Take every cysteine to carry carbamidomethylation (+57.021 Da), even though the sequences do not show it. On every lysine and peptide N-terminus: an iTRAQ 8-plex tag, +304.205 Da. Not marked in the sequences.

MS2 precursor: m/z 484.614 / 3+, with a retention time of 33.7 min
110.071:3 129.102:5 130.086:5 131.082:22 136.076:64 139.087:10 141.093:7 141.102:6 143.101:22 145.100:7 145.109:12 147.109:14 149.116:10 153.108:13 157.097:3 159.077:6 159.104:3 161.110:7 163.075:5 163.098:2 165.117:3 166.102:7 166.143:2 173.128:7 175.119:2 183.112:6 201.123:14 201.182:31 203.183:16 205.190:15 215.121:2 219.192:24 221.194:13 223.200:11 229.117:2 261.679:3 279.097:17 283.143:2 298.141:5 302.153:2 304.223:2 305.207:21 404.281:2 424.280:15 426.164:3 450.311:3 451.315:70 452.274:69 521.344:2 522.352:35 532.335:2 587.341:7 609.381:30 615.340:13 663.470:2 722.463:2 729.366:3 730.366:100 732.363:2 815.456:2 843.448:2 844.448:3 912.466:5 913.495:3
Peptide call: FYDLSAK, probability 99%
Modified residues: only the fixed ones; Intensity explained: 61%; Bond coverage: 6 of 6; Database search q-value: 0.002; Protein: Glutathione peroxidase (B5AAW7); Protein positions: 8-14; Measured neutral mass: 1450.820 Da
Assigned peaks:
mz,ion
451.315,y(1)
522.352,y(2)
261.679,y(2)++
609.381,y(3)
722.463,y(4)
452.274,b(1)
615.340,b(2)
730.366,b(3)
843.448,b(4)
912.466,b(5)-H2O
424.280,a(1)
587.341,a(2)
815.456,a(4)
131.082,internal SA-CO
159.077,internal SA
173.128,internal LS-CO
183.112,internal LS-H2O
201.123,internal LS
229.117,internal DL
279.097,internal YD
136.076,Imm-Y

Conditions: The enzyme used for digestion was trypsin. The experiment used Q Exactive as its mass spectrometer.